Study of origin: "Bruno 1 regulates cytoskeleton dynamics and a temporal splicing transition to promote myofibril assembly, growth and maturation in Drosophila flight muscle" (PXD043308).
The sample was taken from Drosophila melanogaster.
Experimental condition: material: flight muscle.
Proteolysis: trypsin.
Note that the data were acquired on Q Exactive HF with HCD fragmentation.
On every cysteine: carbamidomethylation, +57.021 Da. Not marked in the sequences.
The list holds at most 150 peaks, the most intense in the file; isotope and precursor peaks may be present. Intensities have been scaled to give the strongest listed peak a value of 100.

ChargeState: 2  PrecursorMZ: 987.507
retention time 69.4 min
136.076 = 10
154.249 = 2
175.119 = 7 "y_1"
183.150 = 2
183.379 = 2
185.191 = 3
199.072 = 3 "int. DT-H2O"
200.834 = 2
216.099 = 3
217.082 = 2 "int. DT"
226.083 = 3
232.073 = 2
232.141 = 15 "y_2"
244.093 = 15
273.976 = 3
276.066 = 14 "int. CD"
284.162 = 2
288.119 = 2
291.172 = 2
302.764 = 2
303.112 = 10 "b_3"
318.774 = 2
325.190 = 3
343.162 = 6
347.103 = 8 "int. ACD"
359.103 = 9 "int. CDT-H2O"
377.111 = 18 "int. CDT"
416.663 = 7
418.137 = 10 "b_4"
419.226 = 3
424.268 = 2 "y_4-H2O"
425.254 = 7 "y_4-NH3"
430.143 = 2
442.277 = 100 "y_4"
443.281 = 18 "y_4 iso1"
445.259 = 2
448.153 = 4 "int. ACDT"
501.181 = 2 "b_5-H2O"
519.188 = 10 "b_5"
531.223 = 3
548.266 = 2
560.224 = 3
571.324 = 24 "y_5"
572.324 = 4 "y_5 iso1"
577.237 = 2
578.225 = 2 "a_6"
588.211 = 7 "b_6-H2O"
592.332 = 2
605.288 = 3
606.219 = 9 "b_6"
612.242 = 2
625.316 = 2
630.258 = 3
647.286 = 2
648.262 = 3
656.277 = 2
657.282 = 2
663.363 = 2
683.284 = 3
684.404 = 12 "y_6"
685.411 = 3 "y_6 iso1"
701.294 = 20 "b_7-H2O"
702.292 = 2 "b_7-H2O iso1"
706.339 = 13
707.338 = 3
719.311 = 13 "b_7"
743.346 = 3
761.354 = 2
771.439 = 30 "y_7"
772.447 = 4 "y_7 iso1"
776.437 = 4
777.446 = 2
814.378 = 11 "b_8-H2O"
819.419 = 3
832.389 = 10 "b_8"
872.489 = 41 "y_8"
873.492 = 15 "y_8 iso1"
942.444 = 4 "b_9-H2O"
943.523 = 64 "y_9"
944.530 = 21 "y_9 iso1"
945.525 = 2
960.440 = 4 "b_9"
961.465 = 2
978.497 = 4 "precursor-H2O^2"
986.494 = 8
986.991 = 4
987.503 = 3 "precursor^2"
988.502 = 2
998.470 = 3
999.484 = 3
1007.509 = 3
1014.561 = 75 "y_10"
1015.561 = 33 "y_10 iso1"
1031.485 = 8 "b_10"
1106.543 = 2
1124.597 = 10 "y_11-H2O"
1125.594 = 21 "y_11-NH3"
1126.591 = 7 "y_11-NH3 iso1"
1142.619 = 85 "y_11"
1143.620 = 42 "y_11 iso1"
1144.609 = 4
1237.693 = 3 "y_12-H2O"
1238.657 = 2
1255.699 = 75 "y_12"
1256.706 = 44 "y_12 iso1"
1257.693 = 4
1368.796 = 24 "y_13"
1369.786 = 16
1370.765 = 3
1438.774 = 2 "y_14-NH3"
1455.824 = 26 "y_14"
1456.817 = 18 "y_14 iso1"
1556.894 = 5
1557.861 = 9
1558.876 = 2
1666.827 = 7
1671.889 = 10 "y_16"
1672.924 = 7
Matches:
#1 AACDTSLLQAATSLEPIGR	near certain
Mods: only the fixed ones
Formula: C82H140N24O30S
Matched intensity: 81%
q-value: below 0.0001
From protein: Guanine nucleotide-binding protein subunit beta-1 (Gbeta13F, P26308)
Stretches of unproven order: A1-C3, P16-I17